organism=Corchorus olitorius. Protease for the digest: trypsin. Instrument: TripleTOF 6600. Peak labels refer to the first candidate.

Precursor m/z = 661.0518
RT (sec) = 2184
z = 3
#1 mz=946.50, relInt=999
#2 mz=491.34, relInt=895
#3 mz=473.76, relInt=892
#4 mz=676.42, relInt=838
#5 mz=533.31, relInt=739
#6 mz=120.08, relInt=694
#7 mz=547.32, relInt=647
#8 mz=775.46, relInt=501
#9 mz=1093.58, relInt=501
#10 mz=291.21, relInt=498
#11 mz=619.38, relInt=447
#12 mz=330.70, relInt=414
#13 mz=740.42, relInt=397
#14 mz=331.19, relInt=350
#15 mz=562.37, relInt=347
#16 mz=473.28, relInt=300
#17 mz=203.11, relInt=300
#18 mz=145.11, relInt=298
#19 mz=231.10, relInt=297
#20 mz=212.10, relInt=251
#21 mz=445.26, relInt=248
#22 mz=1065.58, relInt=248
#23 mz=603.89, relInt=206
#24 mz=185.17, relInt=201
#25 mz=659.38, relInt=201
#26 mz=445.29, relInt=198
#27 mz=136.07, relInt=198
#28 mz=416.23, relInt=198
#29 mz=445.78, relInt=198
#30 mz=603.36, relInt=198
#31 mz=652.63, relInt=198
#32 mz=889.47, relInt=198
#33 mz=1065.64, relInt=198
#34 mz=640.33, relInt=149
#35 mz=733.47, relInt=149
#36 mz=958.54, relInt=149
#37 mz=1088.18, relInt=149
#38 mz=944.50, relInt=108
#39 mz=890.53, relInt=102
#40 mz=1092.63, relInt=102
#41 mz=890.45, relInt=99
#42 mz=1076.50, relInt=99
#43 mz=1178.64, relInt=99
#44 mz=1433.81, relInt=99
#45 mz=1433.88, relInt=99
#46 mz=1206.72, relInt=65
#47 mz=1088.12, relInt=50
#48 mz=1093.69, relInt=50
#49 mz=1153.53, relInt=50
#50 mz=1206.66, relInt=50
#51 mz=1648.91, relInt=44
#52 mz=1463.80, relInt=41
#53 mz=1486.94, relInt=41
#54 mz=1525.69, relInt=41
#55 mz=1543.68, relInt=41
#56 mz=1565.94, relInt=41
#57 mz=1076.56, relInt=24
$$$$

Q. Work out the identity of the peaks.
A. 291.21 [y1 +K[iTRAQ4plex]], 491.34 [y3 +SL], 562.37 [y4 +A], 619.38 [y5 +G], 676.42 [y6 +G], 331.19 [b3(2+) +[iTRAQ4plex]-K[iTRAQ4plex]ED], 889.47 [b5 +ID], 946.50 [b6 +G], 473.76 [b6(2+)], 1093.58 [b7 +F], 1206.66 [b8 +L], 659.38 [y6-17], 1076.56 [b7-17], 1065.58 [a7], 120.08 [imm. F], 145.11 [cleaved tag]

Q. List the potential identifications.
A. {"[iTRAQ4plex]-K[iTRAQ4plex]EDIDGFLVGGASLK[iTRAQ4plex]": 0.99}

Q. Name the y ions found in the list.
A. y1, y3, y4, y5 and y6.

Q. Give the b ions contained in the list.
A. b3, b5, b6, b7 and b8.